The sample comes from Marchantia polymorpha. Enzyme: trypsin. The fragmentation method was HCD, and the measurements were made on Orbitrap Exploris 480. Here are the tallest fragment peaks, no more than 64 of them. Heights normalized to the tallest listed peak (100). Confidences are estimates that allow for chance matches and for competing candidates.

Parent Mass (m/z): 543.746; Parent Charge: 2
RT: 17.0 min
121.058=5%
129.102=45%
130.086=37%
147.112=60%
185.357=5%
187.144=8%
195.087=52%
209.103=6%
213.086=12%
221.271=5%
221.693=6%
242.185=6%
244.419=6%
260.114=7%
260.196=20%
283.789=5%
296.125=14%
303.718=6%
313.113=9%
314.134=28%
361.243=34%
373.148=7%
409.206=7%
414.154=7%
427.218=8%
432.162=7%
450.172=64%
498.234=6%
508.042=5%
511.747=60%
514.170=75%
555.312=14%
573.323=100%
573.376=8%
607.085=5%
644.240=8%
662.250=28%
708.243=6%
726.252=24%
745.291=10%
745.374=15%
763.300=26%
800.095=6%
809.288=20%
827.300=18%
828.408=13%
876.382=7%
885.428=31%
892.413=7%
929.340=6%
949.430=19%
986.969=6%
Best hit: HGM[+15.9949]GDPDTLK, probability 99%
Molecular formula: C44H71N13O17S
Calculated mass: 1085.4812 Da
Explained intensity: 85%
Backbone bonds with an ion: 7 of 9
Measured neutral mass: 1085.477 Da
Order not fixed by the main ion series: G4-D5, P6-D7
Annotation: 147.112 (y1), 260.196 (y2), 361.243 (y3), 573.323 (y5), 745.374 (y7), 892.413 (y8), 949.430 (y9), 195.087 (b2), 514.170 (b5), 726.252 (b7), 827.300 (b8), 414.154 (b8(2+)), 129.102 (y1-H2O), 130.086 (y1-NH3), 242.185 (y2-H2O), 555.312 (y5-H2O), 828.408 (y8-CH4SO), 885.428 (y9-CH4SO), 450.172 (b5-CH4SO), 662.250 (b7-CH4SO), 708.243 (b7-H2O), 763.300 (b8-CH4SO), 809.288 (b8-H2O), 876.382 (b9-CH4SO), 511.747 (precursor-CH4SO(2+)), 213.086 (internal DP), 296.125 (internal PDT-H2O), 314.134 (internal PDT), 427.218 (internal PDTL)